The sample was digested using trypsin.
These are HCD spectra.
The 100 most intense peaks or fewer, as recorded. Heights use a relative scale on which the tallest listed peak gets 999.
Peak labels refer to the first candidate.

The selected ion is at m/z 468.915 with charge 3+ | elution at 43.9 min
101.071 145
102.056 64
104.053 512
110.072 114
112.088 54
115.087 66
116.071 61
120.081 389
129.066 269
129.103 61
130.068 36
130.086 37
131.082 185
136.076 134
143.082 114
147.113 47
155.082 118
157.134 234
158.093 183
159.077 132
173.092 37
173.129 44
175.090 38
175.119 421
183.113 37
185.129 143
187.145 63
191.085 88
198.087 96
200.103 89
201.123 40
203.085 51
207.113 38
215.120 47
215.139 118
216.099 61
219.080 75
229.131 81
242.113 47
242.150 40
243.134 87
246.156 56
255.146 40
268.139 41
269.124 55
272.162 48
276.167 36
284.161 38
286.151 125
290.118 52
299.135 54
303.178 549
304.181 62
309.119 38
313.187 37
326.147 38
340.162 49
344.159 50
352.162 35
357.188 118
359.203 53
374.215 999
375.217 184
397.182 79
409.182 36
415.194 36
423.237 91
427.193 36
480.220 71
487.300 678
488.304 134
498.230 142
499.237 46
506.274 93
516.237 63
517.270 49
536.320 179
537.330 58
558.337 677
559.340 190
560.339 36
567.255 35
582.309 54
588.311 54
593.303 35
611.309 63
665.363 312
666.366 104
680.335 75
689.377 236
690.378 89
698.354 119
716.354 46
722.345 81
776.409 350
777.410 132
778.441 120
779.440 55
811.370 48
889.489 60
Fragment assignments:
- 374.215: y4+
- 487.300: y5+
- 558.337: y6+
- 303.178: y3+
- 104.053: imm(M)
- 175.119: y1+
- 776.409: y8+
- 129.066: b2+
- 689.377: y7+
- 157.134: int AL-CO
- 559.340: y6+ isotope
- 131.082: int SA-CO
- 375.217: y4+ isotope
- 158.093: y1-NH3+
- 101.071: a2+
- 185.129: int AL
- 498.230: b7-H2O+
- 488.304: y5+ isotope
- 777.410: y8+ isotope
- 159.077: int SA
- 286.151: y3-NH3+
- 698.354: b9-H2O+
- 357.188: y4-NH3+
- 215.139: int TL
- 155.082: int AT-H2O
- 198.087: int AGS-H2O
- 200.103: b3+
- 690.378: y7+ isotope
- 191.085: int SM-CO
- 229.131: y2-NH3+
- 397.182: b6-H2O+
- 219.080: int SM
- 187.145: int TL-CO
- 611.309: b8-H2O+
- 516.237: b7+
- 304.181: y3+ isotope
- 216.099: int AGS
- 889.489: y9+
- 246.156: y2+
- 112.088: imm(R-NH3)
- 290.118: int SMA
- 203.085: int MA
- 344.159: b5+
- 716.354: b9+
- 499.237: b7-H2O+ isotope
- 173.129: int LS-CO
- 242.150: int LAG
- 201.123: int LS
- 326.147: b5-H2O+
- 175.090: int MA-CO
- 183.113: int LS-H2O
- 173.092: int AT
- 313.187: int ALAG
- 560.339: y6+ 2nd isotope
- 415.194: b6+
- 130.068: b2+ isotope
Interpretation: AGAGSATLSMALAGAR
P(correct): 0.99
Alternative assignments: nothing close
PTMs: none
Elemental formula: C57H101N19O20S
Theoretical neutral mass: 1403.7191 Da
Cleavages seen: 13 of 15
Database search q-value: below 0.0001
Observed mass: 1403.723 Da
Residues whose order the peaks leave open: A1-G2, G4-S5